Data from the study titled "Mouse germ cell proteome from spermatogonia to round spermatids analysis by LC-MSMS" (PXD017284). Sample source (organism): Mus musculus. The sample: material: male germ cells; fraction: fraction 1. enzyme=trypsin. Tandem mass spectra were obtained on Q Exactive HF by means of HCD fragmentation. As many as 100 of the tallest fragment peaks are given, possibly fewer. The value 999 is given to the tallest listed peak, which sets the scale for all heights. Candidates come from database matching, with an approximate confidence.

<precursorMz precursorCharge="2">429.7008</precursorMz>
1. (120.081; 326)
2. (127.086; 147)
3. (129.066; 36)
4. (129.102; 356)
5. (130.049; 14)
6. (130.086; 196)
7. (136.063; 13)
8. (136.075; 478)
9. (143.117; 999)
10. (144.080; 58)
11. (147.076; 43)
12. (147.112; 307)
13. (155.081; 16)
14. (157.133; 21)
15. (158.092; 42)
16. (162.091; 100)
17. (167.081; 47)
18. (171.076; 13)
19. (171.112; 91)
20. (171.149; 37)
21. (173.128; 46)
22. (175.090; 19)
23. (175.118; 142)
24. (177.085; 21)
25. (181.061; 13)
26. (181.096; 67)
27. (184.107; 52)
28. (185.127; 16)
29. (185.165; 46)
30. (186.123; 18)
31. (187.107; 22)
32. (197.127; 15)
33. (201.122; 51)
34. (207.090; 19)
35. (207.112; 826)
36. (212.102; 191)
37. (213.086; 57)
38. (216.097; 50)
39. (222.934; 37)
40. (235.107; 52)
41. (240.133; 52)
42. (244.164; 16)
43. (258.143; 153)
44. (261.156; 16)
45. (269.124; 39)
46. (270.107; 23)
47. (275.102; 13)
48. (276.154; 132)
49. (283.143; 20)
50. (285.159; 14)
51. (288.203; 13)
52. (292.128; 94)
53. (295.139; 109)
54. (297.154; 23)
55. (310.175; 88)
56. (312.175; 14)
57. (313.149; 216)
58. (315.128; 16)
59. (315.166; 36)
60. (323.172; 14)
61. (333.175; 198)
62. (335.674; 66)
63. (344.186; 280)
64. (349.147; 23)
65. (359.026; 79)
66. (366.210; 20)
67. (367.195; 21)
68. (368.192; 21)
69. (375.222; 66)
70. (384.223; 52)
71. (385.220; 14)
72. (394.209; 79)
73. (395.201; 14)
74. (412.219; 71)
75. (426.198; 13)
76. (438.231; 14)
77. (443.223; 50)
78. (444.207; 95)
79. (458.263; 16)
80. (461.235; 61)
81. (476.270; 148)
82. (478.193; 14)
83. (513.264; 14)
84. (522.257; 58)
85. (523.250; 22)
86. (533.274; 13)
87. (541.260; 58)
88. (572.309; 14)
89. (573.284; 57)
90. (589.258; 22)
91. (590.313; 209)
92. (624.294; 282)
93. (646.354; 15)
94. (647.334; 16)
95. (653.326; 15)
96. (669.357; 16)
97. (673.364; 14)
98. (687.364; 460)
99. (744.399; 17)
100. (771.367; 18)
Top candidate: SFYQGEK
Confidence in the match: firm
Mods: none
Formula: C39H55N9O13
Calculated monoisotopic mass: 857.3919 Da
Explained intensity: 41%
Bonds covered: 6 of 6
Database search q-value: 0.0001
Protein match: Lysocardiolipin acyltransferase 1 (Lclat1, Q3UN02)
Protein's organism: Mus musculus
Neutral mass: 857.387 Da
Labelled peaks:
- 120.081: imm. F
- 129.102: y1-H2O
- 130.086: y1-NH3
- 136.075: imm. Y
- 147.112: y1
- 207.112: a2
- 235.107: b2
- 258.143: y2-H2O
- 276.154: y2
- 315.128: internal QGE
- 315.166: y3-H2O
- 333.175: y3
- 349.147: internal YQG
- 443.223: y4-H2O
- 444.207: y4-NH3
- 461.235: y4
- 478.193: internal YQGE
- 624.294: y5
- 771.367: y6